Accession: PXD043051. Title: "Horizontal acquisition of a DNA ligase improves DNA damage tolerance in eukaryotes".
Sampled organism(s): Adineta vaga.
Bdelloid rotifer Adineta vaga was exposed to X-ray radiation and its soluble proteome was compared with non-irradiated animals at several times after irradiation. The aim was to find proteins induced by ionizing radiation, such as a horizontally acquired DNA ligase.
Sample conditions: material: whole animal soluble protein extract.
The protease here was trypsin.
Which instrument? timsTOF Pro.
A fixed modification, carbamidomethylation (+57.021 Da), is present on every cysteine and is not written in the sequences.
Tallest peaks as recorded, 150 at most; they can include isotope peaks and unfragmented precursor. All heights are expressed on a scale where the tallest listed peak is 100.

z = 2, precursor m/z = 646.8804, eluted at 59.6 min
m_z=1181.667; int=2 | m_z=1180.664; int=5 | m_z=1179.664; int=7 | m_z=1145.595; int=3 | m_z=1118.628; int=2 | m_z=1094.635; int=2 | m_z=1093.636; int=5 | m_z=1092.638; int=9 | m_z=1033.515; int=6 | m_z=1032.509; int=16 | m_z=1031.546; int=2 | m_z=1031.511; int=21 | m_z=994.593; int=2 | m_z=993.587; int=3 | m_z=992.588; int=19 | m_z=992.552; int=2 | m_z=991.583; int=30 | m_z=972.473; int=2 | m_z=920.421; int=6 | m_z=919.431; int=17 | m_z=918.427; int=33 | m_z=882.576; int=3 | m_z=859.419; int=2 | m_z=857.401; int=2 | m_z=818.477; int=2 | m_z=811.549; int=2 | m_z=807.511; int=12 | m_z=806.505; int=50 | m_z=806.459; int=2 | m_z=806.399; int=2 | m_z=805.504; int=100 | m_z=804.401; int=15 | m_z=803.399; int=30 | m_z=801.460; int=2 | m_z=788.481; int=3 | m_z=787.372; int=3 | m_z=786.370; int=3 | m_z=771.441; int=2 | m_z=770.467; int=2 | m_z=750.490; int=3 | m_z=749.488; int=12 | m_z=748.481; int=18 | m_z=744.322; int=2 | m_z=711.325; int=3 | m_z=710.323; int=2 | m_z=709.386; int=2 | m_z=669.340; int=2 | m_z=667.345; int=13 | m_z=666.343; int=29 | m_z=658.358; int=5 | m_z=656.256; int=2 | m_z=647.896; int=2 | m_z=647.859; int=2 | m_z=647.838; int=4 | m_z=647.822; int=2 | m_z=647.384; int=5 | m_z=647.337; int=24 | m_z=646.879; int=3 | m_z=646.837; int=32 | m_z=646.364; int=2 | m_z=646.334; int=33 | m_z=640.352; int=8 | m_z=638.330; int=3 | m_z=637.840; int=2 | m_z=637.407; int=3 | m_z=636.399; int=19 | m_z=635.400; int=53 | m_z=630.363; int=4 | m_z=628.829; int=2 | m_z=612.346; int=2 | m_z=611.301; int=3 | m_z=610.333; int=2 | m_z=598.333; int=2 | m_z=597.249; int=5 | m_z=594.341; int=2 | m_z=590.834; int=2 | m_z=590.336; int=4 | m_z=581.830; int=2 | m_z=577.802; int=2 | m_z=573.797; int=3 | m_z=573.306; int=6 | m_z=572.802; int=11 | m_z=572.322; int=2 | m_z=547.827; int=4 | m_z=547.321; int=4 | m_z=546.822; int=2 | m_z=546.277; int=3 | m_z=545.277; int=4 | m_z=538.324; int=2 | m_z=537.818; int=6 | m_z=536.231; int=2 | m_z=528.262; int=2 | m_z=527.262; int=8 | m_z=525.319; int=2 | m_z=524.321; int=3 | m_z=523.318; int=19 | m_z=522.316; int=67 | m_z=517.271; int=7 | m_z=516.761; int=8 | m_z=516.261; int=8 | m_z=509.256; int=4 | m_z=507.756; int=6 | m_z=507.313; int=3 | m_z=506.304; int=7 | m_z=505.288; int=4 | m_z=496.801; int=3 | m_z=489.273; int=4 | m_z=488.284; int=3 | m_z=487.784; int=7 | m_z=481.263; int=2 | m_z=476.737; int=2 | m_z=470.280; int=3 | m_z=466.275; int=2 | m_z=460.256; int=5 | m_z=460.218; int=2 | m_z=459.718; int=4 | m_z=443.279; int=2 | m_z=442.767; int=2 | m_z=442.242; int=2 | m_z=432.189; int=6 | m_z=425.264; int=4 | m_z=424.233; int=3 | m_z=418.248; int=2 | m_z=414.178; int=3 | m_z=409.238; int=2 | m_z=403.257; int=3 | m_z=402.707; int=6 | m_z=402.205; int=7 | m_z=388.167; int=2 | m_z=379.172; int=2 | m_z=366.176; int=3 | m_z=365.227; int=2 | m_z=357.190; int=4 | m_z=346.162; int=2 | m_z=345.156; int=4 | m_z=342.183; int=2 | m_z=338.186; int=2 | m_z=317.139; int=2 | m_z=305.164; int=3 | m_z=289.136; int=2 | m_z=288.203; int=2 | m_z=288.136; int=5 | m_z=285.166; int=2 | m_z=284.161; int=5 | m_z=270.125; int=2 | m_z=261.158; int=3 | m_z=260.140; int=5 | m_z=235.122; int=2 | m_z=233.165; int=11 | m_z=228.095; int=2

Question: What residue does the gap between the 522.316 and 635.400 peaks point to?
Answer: A gap of 113.084 fits leucine or isoleucine (L/I), residue mass 113.084.

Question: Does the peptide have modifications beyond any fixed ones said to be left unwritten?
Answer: No, there is none to report.

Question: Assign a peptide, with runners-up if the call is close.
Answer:
1. ISTWGILPHIR - very high, 99%

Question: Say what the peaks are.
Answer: y2 +IR (288.203) | y3 +H (425.264) | y4 +P (522.316) | y5 +L (635.400) | y6 +I (748.481) | y7 +G (805.504) | y7^2+ (403.257) | y8 +W (991.583) | y9 +T (1092.638) | y9^2+ (546.822) | y10 +S (1179.664) | y10^2+ (590.336) | b5 (545.277) | b6 +I (658.358) | b7 +L (771.441) | b10 +PHI (1118.628) | y4-17 (505.288) | y7-17 (788.481) | y8-17^2+ (487.784) | y9-18^2+ (537.818) | y10-17^2+ (581.830) | b3-18 (284.161) | b5-18 (527.262) | b6-18 (640.352) | a6 (630.363) | p^2+ (646.879) | internal TW-28 (260.140) | internal TW-18 (270.125) | internal TW (288.136) | internal TWG (345.156) | internal WGI (357.190) | internal STWG (432.189) | internal WGIL (470.280) | b3-18 isotope (285.166) | internal TW isotope (289.136) | internal TWG isotope (346.162) | y8-17^2+ isotope (488.284) | y4 isotope (523.318) | y4 2nd isotope (524.321) | y4 3rd isotope (525.319) | b5-18 isotope (528.262) | y9-18^2+ isotope (538.324) | b5 isotope (546.277) | y10^2+ isotope (590.834) | y5 isotope (636.399) | y5 2nd isotope (637.407) | p^2+ isotope (647.384) | y6 isotope (749.488) | y6 2nd isotope (750.490) | y7 isotope (806.505) | y7 2nd isotope (807.511) | y8 isotope (992.588) | y8 2nd isotope (993.587) | y8 3rd isotope (994.593) | y9 isotope (1093.636) | y9 2nd isotope (1094.635) | y10 isotope (1180.664) | y10 2nd isotope (1181.667)

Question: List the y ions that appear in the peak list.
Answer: y2, y3, y4, y5, y6, y7, y8, y9 and y10.

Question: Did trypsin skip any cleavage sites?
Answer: Count: 0.